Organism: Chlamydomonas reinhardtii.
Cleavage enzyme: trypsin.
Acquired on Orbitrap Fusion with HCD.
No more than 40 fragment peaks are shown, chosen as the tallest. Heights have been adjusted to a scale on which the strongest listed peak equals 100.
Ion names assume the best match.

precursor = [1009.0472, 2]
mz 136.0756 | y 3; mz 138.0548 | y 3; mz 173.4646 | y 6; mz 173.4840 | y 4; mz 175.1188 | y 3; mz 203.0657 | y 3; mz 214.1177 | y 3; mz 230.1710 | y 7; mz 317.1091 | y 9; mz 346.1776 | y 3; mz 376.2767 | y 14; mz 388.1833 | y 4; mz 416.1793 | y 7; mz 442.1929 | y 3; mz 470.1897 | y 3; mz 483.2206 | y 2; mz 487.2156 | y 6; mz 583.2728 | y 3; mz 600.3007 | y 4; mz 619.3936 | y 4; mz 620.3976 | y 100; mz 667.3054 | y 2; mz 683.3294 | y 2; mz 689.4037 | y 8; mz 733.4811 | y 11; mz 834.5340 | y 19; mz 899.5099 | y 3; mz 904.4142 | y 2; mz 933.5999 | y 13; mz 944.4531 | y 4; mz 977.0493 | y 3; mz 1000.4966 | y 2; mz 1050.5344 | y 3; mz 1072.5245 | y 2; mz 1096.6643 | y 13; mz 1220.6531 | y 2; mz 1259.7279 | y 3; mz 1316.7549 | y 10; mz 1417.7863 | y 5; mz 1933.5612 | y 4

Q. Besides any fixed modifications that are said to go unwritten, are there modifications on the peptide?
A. Yes, report a TMT 6/10/11-plex tag on K16.

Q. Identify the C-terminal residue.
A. Lysine, symbol K.

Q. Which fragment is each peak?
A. 376.2767 -> y1; 620.3976 -> y3; 733.4811 -> y4; 834.5340 -> y5; 933.5999 -> y6; 1096.6643 -> y7; 1259.7279 -> y8; 1316.7549 -> y9; 1417.7863 -> y10; 203.0657 -> b2; 317.1091 -> b3; 416.1793 -> b4; 487.2156 -> b5; 600.3007 -> b6; 899.5099 -> y14-NH3 2+; 470.1897 -> b5-NH3; 583.2728 -> b6-NH3; 904.4142 -> b9-NH3; 388.1833 -> a4; 214.1177 -> internal NV; 136.0756 -> imm(Y); 230.1710 -> intact tag

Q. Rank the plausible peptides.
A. SDNVALTGYYVTIPFK[+229.1629] (almost certain)

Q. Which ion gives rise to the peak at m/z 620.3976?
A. Identity of m/z 620.3976: y3 - the last 3 residues (PFK), charge 1+.